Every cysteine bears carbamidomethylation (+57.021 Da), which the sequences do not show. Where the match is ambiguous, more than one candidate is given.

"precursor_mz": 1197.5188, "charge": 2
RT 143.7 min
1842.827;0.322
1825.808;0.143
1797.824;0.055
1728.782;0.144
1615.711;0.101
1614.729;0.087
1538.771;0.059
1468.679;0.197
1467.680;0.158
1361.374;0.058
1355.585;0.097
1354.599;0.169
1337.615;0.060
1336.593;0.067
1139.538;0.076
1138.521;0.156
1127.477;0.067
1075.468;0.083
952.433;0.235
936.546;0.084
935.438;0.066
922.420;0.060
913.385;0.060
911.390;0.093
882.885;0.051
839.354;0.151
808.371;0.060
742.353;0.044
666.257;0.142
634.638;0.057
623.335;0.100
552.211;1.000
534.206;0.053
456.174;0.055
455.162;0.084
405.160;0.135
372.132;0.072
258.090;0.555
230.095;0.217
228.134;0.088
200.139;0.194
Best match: NLPDMMHLWSEIFNNPCFE
Posterior probability: 99%
Molecular formula: C107H152N26O31S3; Calculated mass: 2393.0279 Da; Mass error: -2.0 ppm; Share of listed intensity explained: 76%; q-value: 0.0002; Neutral mass: 2393.023 Da; Specificity: one end was not made by the enzyme; Order taken from the database: N1-L2, P3-H7, S10-E11, C17-E19
What each peak is: 552.211 [y4]; 258.090 [int(PC)]; 1842.827 [b15]; 952.433 [b8]; 230.095 [int(PC-CO)]; 1468.679 [b12 M+1]; 200.139 [a2]; 1354.599 [b11]; 1467.680 [b12]; 1138.521 [b9]; 839.354 [b7]; 1728.782 [b14]; 1825.808 [b15-NH3]; 666.257 [y5]; 405.160 [int(PCF)]; 228.134 [b2]; 1614.729 [b13]; 455.162 [y3]; 372.132 [int(NPC)]; 1336.593 [b11-H2O]; 534.206 [y4-H2O]

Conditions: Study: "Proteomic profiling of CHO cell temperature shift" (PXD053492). Biological source: Cricetulus griseus. The peptides come from proteins digested with trypsin. Acquisition: HCD on Orbitrap Eclipse.